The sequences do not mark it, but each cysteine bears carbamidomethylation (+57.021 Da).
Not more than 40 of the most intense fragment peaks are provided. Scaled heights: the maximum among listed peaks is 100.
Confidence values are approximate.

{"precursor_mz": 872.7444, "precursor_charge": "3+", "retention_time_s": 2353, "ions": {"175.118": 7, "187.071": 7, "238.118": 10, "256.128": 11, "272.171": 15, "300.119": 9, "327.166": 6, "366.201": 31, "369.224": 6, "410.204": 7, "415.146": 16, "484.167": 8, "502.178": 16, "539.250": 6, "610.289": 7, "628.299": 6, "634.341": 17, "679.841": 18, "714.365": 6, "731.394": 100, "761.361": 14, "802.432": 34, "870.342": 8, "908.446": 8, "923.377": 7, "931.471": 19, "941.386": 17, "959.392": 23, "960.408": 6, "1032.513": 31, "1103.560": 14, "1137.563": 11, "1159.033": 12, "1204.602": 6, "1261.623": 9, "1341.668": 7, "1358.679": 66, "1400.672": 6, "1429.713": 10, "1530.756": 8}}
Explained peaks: 175.118 = y1 +R | 272.171 = y2 +P | 634.341 = y5 +PQH | 731.394 = y6 +P | 366.201 = y6^2+ | 802.432 = y7 +A | 931.471 = y8 +E | 1032.513 = y9 +T | 1103.560 = y10 +A | 1204.602 = y11 +T | 1261.623 = y12 +G | 1358.679 = y13 +P | 679.841 = y13^2+ | 1429.713 = y14 +A | 1530.756 = y15 +T | 908.446 = y18^2+ +PST | 1159.033 = y23^2+ | 187.071 = b2 +AD | 714.365 = y6-NH3 | 238.118 = int. PGT-H2O | 256.128 = int. PGT | 300.119 = int. PSD | 327.166 = int. TAPG | 415.146 = int. PSDD | 502.178 = int. PSDDS
Peptide matches:
- ADIPSDDSPSTTAPGTATEAPPQHPR, firm, 99%
PTMs: none; Error: +0.5 ppm; Share of listed intensity explained: 78%; Order taken from the database: A1-D2, P4-S8, P9-T11, P22-H24

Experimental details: Sample: Toxoplasma gondii ME49. The sample was digested using trypsin. The mass spectrometer used for acquisition was Orbitrap Eclipse.